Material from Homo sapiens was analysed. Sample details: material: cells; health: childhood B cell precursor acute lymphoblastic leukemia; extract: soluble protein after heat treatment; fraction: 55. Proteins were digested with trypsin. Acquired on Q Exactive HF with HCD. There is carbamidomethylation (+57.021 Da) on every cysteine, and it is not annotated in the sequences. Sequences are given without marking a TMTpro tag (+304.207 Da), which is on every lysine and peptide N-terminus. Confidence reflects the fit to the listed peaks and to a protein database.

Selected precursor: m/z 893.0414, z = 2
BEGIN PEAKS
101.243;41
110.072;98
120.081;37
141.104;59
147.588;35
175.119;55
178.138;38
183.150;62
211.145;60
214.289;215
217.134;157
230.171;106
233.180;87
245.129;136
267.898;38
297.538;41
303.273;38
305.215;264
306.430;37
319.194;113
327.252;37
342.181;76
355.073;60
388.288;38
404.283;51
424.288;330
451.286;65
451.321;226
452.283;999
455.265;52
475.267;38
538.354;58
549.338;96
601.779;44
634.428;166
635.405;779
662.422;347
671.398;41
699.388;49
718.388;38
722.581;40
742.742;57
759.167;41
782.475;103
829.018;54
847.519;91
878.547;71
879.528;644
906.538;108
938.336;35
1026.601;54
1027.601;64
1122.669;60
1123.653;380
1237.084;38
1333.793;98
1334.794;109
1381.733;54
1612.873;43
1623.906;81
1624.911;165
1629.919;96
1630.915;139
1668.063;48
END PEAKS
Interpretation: FPLPFPFPSK (confidence 0.90)
Elemental formula: C78[13C]14H135N13[15N]4O18 | Share of listed intensity explained: 69% | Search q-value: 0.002 | From protein: Integrator complex subunit 14 (INTS14, Q96SY0) | Location: 142-151 | Organism: Homo sapiens | Order taken from the database: none
Interpreted peaks:
ion	m/z
y1	451.321
y2	538.354
y3	635.405
y4	782.475
y5	879.528
y6	1026.601
y7	1123.653
y9	1333.793
b1	452.283
b2	549.338
b3	662.422
b5	906.538
a1	424.288
a3	634.428
a5	878.547
PL-CO internal	183.150
PL internal	211.145
PF-CO internal	217.134
PF internal	245.129
PFP internal	342.181
PLPF internal	455.265
PLPFPF internal	699.388
F immonium	120.081
cleaved tag	305.215
y6 M+1	1027.601
y9 M+1	1334.794